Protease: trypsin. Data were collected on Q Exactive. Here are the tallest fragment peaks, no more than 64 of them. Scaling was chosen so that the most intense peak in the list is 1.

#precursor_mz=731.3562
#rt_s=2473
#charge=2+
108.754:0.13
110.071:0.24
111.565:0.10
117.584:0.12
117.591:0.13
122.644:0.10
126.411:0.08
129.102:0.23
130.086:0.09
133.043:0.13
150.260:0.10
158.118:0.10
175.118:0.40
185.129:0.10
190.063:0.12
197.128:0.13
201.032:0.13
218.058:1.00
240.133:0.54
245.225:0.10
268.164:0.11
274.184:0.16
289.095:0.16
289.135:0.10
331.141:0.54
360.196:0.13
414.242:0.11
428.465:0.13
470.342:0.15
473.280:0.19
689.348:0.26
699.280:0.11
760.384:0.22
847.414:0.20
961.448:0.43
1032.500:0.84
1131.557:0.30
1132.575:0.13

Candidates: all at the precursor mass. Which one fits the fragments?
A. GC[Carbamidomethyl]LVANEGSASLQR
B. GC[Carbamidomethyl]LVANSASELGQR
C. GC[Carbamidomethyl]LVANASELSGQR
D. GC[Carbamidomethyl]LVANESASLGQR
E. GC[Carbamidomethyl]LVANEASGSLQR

The peptide is GC[Carbamidomethyl]LVANSASELGQR (B).

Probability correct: 0.99
Ions assigned:
imm. C(cam)	133.043
y1	175.118
a2	190.063
b2	218.058
b3	331.141
y3	360.196
y4	473.280
y6	689.348
y7	760.384
y8	847.414
y9	961.448
y10	1032.500
y11	1131.557